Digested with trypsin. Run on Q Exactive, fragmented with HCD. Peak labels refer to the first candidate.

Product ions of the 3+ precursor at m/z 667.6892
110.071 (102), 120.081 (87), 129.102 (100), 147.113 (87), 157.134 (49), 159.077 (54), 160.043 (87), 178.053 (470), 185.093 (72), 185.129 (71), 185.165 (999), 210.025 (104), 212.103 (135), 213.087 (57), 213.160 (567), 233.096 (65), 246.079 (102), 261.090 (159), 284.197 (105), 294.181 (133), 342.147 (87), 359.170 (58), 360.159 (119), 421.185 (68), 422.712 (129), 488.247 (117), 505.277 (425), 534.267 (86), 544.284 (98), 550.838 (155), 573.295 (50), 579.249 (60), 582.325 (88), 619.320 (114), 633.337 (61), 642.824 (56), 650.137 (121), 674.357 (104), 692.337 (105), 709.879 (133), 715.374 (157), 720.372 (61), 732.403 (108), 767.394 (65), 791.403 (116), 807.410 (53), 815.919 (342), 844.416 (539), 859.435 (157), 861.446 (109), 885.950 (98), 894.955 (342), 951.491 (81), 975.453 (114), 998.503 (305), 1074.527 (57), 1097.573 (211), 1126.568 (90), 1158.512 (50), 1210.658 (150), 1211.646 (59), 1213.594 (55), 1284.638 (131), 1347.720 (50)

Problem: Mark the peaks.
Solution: y1 = 147.113 | y2 = 294.181 | y4 = 505.277 | y5 = 619.320 | y6 = 732.403 | y7 = 861.446 | y8 = 998.503 | y9 = 1097.573 | y10 = 1210.658 | y11 = 1347.720 | y11 2+ = 674.357 | y12 2+ = 709.879 | y13 2+ = 767.394 | y14 2+ = 815.919 | y15 2+ = 859.435 | y15 3+ = 573.295 | y16 2+ = 894.955 | y17 2+ = 951.491 | b2 = 213.160 | b3 = 284.197 | b8 = 791.403 | y1-H2O = 129.102 | y4-NH3 = 488.247 | y6-NH3 = 715.374 | y7-NH3 = 844.416 | y7-NH3 2+ = 422.712 | y14-NH3 2+ = 807.410 | y16-H2O 2+ = 885.950 | a2 = 185.165 | internal LA-CO = 157.134 | internal AS = 159.077 | internal SP = 185.093 | internal LA = 185.129 | internal NP = 212.103 | internal PD = 213.087 | internal PNF = 359.170 | internal PDAH = 421.185 | internal PDAHL = 534.267 | internal PDAHLV = 633.337 | imm. H = 110.071 | imm. F = 120.081

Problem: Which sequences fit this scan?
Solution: VLASPDAHLVHELNPNFK
Confidence: very strong, 99%